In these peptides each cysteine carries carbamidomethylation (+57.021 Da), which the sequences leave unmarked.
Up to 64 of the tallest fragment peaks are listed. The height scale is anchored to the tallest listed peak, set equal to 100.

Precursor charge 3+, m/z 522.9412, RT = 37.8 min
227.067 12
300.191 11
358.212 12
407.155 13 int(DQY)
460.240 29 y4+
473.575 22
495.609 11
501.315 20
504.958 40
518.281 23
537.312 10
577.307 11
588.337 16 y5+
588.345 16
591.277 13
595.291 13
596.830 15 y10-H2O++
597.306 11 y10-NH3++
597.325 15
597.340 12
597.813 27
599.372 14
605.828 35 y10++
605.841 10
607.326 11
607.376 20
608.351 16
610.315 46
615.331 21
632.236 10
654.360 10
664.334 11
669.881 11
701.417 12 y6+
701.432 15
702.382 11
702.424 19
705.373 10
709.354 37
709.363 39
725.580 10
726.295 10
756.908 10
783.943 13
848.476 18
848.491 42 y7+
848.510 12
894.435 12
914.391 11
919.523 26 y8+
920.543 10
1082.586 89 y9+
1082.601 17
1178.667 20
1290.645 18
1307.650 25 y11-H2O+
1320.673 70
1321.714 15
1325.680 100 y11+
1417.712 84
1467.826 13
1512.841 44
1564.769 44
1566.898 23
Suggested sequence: GAIDQYAFLKPSEK
P(correct): 99%
Modified residues: none; Precursor error: -4.6 ppm; Cleavages seen: 8 of 13; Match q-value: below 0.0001; Order not shown by the fragments: G1-I3, P11-K14

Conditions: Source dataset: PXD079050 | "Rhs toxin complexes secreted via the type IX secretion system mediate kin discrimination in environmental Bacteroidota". Origin (species): Chryseobacterium nematophagum. Sample details: material: culture supernatant (secreted proteins); time: overnight culture; extract: TCA precipitation. For digestion, trypsin was used. Analysis was carried out on timsTOF HT.